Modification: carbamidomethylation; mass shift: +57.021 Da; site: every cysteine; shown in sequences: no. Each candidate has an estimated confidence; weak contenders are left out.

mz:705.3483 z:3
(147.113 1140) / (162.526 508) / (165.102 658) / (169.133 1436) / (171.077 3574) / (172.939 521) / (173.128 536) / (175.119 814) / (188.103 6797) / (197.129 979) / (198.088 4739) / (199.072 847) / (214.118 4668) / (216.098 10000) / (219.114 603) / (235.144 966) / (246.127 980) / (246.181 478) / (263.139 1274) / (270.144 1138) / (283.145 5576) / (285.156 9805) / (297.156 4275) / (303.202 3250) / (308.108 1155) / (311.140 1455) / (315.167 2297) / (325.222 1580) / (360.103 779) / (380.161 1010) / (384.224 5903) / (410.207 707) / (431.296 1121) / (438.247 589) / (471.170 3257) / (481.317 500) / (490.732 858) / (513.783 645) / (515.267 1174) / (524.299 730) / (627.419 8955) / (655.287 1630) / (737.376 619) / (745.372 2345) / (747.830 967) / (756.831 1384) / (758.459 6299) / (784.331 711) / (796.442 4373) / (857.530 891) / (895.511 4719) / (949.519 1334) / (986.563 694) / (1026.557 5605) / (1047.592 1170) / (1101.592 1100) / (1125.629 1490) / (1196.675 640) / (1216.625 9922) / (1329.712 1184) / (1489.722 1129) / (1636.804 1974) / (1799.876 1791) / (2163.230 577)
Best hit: NTVYFCIDDEVMPVKGVK, probability 0.99
Molecular formula: C94H148N22O29S2
Precursor error: +0.3 ppm
Share of listed intensity explained: 60%
Backbone bonds with an ion: 15 of 17
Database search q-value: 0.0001
From protein: Putative Pyridoxamine 5'-phosphate oxidase (NVIE_007030, A0A060HP24)
Organism: Nitrososphaera viennensis
Measured neutral mass: 2113.023 Da
Stretches of unproven order: N1-T2, P13-V14
Peaks accounted for: y1 147.11; internal PV-CO 169.13; a2 188.10; internal PV 197.13; b2-H2O 198.09; b2-NH3 199.07; b2 216.10; internal VY-CO 235.14; y2 246.18; internal VY 263.14; internal YF-CO 283.15; b3-H2O 297.16; y3 303.20; internal FC 308.11; internal YF 311.14; b3 315.17; internal PVK 325.22; internal DDE 360.10; internal VYF 410.21; y4 431.30; internal YFC 471.17; internal PVKGV 481.32; y6 627.42; y13 2+ 745.37; y7 758.46; y8 857.53; y9 986.56; y10 1101.59; y11 1216.63; y12 1329.71; y13 1489.72; y14 1636.80; y15 1799.88

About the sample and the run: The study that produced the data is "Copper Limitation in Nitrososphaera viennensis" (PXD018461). Sample: Nitrososphaera viennensis EN76. Experimental condition: strain: EN76; material: cells; treatment: copper limitation (TETA chelator); time: 13 days; extract: TRIzol protein extract. Enzyme used for proteolysis: trypsin. Spectra were acquired on Q Exactive Plus. Fragments with a clear isotope pattern were recalculated as singly charged ions.